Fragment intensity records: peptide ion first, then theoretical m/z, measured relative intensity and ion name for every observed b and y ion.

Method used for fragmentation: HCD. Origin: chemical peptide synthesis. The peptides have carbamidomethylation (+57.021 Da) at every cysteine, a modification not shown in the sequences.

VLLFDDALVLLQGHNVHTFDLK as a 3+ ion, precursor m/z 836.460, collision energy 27
147.11 3 y1
213.16 98 b2
260.20 12 y2
326.24 29 b3
375.22 4 y3
522.29 3 y4
588.34 4 b5
623.34 4 y5
704.87 4 y12++
760.40 5 y6
761.41 19 y13++
774.40 6 b7
810.95 20 y14++
867.49 16 y15++
887.49 5 b8
903.01 16 y16++
960.52 19 y17++
973.51 4 y8
1018.03 57 y18++
1091.57 100 y19++
1124.59 4 b20++
1148.11 92 y20++
1167.59 10 y10
1204.65 9 y21++
1295.65 5 y11
1521.82 5 y13

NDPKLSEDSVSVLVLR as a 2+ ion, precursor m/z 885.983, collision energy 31
175.12 3 y1
230.08 1 b2
288.20 2 y2
327.13 2 b3
387.27 2 y3
455.22 1 b4
500.36 2 y4
568.31 6 b5
655.34 2 b6
686.46 3 y6
722.92 6 y13++
771.45 100 y14++
785.52 2 y7
828.96 1 y15++
872.56 7 y8
899.41 1 b8
987.58 7 y9
1116.63 7 y10
1203.66 31 y11
1316.74 18 y12
1444.84 2 y13
1541.89 1 y14

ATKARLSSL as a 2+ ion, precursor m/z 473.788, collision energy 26
132.10 10 y1
173.09 24 b2
219.13 17 y2
264.67 2 b5++
301.19 3 b3
306.17 4 y3
364.72 14 b7++
372.22 6 b4
387.75 100 y7++
408.24 24 b8++
419.25 2 y4
438.27 80 y8++
528.33 5 b5
575.35 17 y5
646.39 89 y6
728.44 14 b7
774.48 67 y7
815.47 9 b8
875.53 7 y8

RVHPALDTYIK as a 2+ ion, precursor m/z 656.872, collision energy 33
147.11 78 y1
256.18 5 b2
260.20 61 y2
281.17 12 b5++
337.71 11 b6++
393.24 47 b3
395.22 50 b7++
423.26 17 y3
445.75 93 b8++
524.31 46 y4
527.28 25 b9++
529.29 3 y9++
561.33 16 b5
583.82 6 b10++
639.33 9 y5
674.41 16 b6
752.42 4 y6
789.44 90 b7
823.46 1 y7
890.48 53 b8
920.51 22 y8
1053.55 100 b9
1057.57 3 y9
1156.64 2 y10
1166.63 36 b10

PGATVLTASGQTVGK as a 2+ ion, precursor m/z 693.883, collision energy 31
147.11 22 y1
155.08 45 b2
204.13 29 y2
226.12 72 b3
303.20 11 y3
327.17 49 b4
404.25 14 y4
426.23 38 b5
539.32 23 b6
589.33 13 y6
640.37 5 b7
676.36 33 y7
711.40 7 b8
747.40 36 y8
848.45 100 y9
961.53 72 y10
1060.60 30 y11
1161.65 16 y12
1289.71 12 y14

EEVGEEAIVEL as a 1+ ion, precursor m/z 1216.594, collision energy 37
132.10 2 y1
259.09 100 b2
358.16 22 b3
415.18 40 b4
544.22 12 b5
673.27 12 b6
744.30 17 b7

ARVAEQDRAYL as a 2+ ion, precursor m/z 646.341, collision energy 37
132.10 7 y1
228.15 41 b2
295.17 31 y2
327.21 13 b3
398.25 18 b4
463.74 74 b8++
499.26 13 b9++
522.30 81 y4
527.29 38 b5
580.79 32 b10++
610.82 13 y10++
637.33 25 y5
655.35 24 b6
765.39 38 y6
770.38 100 b7
894.43 47 y7
965.47 89 y8
1064.54 90 y9

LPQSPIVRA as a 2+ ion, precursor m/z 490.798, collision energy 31
211.14 9 b2
246.16 3 y2
278.18 7 y5++
321.70 1 y6++
339.20 3 b3
345.22 3 y3
385.73 1 y7++
426.23 11 b4
434.26 100 y8++
458.31 3 y4
523.29 1 b5
555.36 51 y5
636.37 1 b6
642.39 77 y6
735.44 1 b7
770.45 54 y7
867.50 14 y8

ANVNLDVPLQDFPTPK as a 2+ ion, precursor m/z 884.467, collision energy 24
186.09 13 b2
244.17 5 y2
285.16 7 b3
345.21 1 y3
399.20 8 b4
442.27 5 y4
512.28 13 b5
521.78 1 y9++
571.32 1 y10++
589.33 5 y5
627.31 11 b6
704.36 4 y6
726.38 19 b7
742.39 1 y13++
791.93 3 y14++
832.42 2 y7
848.95 1 y15++
936.51 1 b9
945.50 2 y8
1042.56 100 y9
1064.57 1 b10
1141.63 16 y10
1256.65 32 y11
1326.67 1 b12
1369.74 8 y12
1483.78 7 y13

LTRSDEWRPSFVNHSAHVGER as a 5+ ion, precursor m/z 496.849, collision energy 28
175.12 27 y1
215.14 11 b2
230.63 21 y4++
298.15 19 y8+++
299.16 17 y5++
304.16 5 y2
334.68 4 y6++
336.17 7 y9+++
361.18 95 y3
369.19 6 y10+++
378.19 31 y7++
446.72 42 y8++
447.22 16 y12+++
459.23 5 b11+++
460.25 36 y4
479.57 6 y13+++
492.25 13 b12+++
503.74 42 y9++
553.28 9 y10++
573.30 27 b5
575.95 9 b14+++
593.63 10 y15+++
597.31 14 y5
604.96 8 b15+++
614.81 42 b10++
628.64 11 b16+++
668.35 20 y6
674.33 72 b17+++
674.99 19 y17+++
688.34 100 b11++
702.34 33 b6
737.88 25 b12++
755.38 18 y7
794.90 37 b13++
906.94 5 b15++
942.46 21 b16++

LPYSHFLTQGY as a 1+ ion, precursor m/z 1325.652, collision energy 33
211.14 4 b2
367.16 2 y3
374.21 2 b3
461.24 6 b4
468.21 2 y4
581.29 2 y5
598.30 33 b5
728.36 3 y6
745.37 100 b6
858.45 49 b7
865.42 21 y7
952.45 12 y8
959.50 17 b8
1087.56 18 b9
1115.52 3 y9
1144.58 9 b10
1212.57 5 y10

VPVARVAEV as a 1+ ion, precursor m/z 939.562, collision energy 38
197.13 40 b2
296.20 12 b3
367.23 13 b4
523.34 30 b5
622.40 4 b6
644.37 4 y6
693.44 7 b7
822.48 13 b8
840.49 100 y8

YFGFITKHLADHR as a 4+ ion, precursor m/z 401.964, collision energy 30
175.12 40 y1
250.13 2 y6+++
306.17 4 y5++
311.14 4 b2
312.18 100 y2
364.21 5 y9+++
368.16 3 b3
374.70 24 y6++
427.20 8 y3
432.24 6 y11+++
438.74 7 y7++
481.26 3 y12+++
489.27 23 y8++
498.24 21 y4
545.81 20 y9++
611.33 18 y5
619.34 8 y10++
647.85 14 y11++
748.38 25 y6
876.48 4 y7
977.53 5 y8

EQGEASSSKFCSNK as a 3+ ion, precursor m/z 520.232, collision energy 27
147.11 1 y1
258.11 7 b2
261.16 1 y2
315.13 1 b3
328.15 1 y5++
348.19 2 y3
392.19 1 y6++
435.71 3 y7++
479.23 13 y8++
508.22 9 y4
522.74 36 y9++
558.26 56 y10++
622.78 10 y11++
651.29 100 y12++
655.29 5 y5
715.32 1 y13++
783.38 1 y6
870.41 1 y7
957.45 2 y8
1044.48 1 y9
1115.52 1 y10